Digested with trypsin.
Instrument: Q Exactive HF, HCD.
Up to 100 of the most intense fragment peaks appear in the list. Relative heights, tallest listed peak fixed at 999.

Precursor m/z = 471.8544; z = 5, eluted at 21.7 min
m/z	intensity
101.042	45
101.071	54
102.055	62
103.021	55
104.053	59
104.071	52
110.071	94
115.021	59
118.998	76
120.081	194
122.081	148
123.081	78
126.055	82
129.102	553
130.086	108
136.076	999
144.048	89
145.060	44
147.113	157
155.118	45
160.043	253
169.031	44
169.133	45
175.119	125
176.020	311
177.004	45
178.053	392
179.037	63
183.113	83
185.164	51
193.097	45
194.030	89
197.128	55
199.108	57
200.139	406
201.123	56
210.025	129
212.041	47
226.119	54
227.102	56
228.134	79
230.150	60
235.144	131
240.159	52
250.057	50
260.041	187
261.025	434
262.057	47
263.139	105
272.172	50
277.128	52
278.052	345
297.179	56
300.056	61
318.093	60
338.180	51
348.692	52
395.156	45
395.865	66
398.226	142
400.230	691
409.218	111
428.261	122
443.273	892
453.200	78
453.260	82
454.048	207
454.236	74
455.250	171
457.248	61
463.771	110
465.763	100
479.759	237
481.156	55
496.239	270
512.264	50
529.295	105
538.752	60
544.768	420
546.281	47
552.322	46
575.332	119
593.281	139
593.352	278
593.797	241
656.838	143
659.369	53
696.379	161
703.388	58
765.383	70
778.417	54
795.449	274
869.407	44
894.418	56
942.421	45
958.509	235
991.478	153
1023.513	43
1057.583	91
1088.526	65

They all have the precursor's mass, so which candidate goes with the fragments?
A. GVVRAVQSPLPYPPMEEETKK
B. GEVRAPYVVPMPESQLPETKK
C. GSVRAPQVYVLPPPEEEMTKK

The answer is C, GSVRAPQVYVLPPPEEEMTKK. b and y ions that find a matching peak: 6 for A, 2 for B and 18 for C.

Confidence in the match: 0.99
Identified fragments: {"101.071": "imm. Q", "102.055": "imm. E", "104.053": "imm. M", "129.102": "y1-H2O", "130.086": "y1-NH3", "136.076": "imm. Y", "145.060": "b2", "147.113": "y1", "226.119": "b3-H2O", "348.692": "b7 2+", "395.865": "y10 3+", "398.226": "b8 2+", "400.230": "b4", "453.200": "PPEE internal", "453.260": "b5-H2O", "454.236": "b5-NH3", "479.759": "b9 2+", "496.239": "y8 2+", "529.295": "b10 2+", "544.768": "y9 2+", "696.379": "b7", "765.383": "y6", "778.417": "b8-NH3", "795.449": "b8", "894.418": "y7", "958.509": "b9", "991.478": "y8", "1057.583": "b10", "1088.526": "y9"}